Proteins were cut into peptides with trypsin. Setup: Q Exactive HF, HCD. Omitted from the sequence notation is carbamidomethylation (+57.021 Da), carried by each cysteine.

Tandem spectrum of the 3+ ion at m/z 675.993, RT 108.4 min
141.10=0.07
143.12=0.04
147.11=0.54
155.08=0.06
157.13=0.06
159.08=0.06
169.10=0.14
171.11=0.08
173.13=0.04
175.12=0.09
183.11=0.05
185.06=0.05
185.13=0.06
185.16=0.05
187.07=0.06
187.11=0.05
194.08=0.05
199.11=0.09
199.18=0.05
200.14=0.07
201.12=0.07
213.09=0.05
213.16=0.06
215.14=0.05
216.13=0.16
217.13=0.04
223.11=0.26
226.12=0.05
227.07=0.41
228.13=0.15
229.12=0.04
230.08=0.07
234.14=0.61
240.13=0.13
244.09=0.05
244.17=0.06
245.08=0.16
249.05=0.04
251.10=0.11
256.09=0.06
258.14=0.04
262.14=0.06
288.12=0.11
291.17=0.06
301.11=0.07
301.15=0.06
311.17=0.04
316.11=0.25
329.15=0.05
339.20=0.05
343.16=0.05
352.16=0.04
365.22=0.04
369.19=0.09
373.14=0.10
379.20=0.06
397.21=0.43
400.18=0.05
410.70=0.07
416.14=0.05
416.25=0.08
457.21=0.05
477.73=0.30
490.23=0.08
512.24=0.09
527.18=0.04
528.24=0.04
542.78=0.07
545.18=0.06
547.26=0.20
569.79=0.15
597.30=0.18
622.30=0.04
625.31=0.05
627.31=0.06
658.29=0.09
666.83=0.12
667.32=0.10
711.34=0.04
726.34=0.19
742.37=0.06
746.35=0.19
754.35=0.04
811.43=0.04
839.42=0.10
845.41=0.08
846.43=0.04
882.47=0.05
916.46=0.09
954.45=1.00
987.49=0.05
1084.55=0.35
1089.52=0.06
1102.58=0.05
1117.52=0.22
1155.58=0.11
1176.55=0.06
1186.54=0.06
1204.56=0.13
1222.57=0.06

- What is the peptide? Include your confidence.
  (ac)-SDAGGDVQVAPAAVAQGPMDK (0.99)

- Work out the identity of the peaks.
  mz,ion
147.11,y1
227.07,b2-18
1084.55,y11
316.11,b3
547.26,y5
746.35,y7
245.08,b2
240.13,internal APA
1155.58,y12
288.12,a3
373.14,b4
916.46,y9
658.29,y6-17
845.41,y8
490.23,y4
301.11,internal DAGG
230.08,internal GGD
542.78,y11(2+)
262.14,y2
545.18,b6
244.09,internal DAG
987.49,y10
329.15,internal GGDV
400.18,internal GDVQ
343.16,internal DVQ
339.20,internal VAPA
311.17,internal APAA
527.18,b6-18

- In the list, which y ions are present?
  y1, y2, y4, y5, y7, y8, y9, y10, y11 and y12.